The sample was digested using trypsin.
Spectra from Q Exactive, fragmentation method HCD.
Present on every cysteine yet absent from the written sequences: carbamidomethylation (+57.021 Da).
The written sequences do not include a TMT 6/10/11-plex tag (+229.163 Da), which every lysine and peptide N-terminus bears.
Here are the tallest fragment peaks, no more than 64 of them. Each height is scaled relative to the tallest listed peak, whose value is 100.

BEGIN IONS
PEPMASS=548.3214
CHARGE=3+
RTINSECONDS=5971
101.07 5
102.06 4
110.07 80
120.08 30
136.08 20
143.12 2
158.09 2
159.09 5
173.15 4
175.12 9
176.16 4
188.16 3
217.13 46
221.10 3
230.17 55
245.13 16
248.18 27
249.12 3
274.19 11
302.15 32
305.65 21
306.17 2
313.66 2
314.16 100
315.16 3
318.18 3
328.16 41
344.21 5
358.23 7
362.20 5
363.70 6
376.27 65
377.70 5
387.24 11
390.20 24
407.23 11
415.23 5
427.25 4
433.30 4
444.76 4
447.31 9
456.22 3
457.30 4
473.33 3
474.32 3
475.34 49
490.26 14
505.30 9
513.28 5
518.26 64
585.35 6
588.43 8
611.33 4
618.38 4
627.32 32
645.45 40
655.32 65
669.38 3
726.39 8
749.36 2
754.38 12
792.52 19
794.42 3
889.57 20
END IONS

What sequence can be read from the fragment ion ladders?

Since the precursor at m/z 548.3214 has charge 3+, its neutral mass is 1641.942 Da.

y-ion ladder, read starting at the C-terminus, from H2O plus a proton (19.018):
y1 376.27: +357.25 = K(+229.16)
y2 475.34: +99.07 = V
y3 588.43: +113.09 = L/I
y4 645.45: +57.02 = G
y5 792.52: +147.07 = F
y6 889.57: +97.05 = P
Last y -> MH+ (whole peptide): 753.38 = a gap, left open

b ladder (N-terminus first), start = proton (1.007):
b1 390.20: +389.19 = C(+57.02) with the terminal +229.16
b2 518.26: +128.06 = Q
b3 655.32: +137.06 = H
b4 754.38: +99.06 = V

We match the spectrum to CQHVPFGIVK, calculated mass 1641.943 Da. The steps do not tell L from I, so the letters chosen there are not shown by the ladders.

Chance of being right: 0.99
Interpreted peaks: 110.07 -> immonium H, 376.27 -> y1+, 655.32 -> b3+, 518.26 -> b2+, 230.17 -> cleaved tag, 475.34 -> y2+, 217.13 -> PF-CO internal, 328.16 -> b3++, 645.45 -> y4+, 627.32 -> a3+, 302.15 -> PFG internal, 120.08 -> immonium F, 390.20 -> b1+, 889.57 -> y6+, 792.52 -> y5+, 245.13 -> PF internal, 490.26 -> a2+, 754.38 -> b4+, 726.39 -> a4+, 588.43 -> y3+, 377.70 -> b4++, 362.20 -> a1+, 101.07 -> immonium Q, 415.23 -> PFGI internal, 318.18 -> FGI internal